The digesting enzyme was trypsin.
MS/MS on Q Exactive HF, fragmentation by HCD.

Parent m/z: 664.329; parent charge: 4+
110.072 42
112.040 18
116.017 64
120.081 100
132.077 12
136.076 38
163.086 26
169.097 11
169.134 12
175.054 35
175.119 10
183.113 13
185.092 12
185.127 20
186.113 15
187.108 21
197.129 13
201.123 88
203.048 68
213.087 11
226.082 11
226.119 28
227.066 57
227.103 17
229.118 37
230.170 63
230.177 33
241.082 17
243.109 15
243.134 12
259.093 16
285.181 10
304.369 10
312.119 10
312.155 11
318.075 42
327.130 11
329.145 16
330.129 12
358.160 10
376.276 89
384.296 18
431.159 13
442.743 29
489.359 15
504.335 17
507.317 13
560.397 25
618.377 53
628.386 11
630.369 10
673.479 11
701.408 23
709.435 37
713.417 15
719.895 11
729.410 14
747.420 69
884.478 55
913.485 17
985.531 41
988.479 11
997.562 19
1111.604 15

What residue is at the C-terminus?
K = lysine.

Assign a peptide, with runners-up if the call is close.
[Acetyl]-C[Carbamidomethyl]DIEEATNQLLDVNLHENQK[TMT6plex]
ID confidence: 99%

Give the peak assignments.
y1 376.276, y4 747.420, b1 203.048, whole tag 230.170, y5 884.478, y3 618.377, imm(H) 110.072, b2 318.075, a1 175.054, y5^2+ 442.743, y6 997.562, y2 504.335, int DVN 329.145, y7 1111.604, y4-18 729.410, b3 431.159, int EEA 330.129, y10^2+ 719.895, int EEA-18 312.119, int DIE 358.160

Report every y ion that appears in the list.
y1, y2, y3, y4, y5, y6, y7 and y10.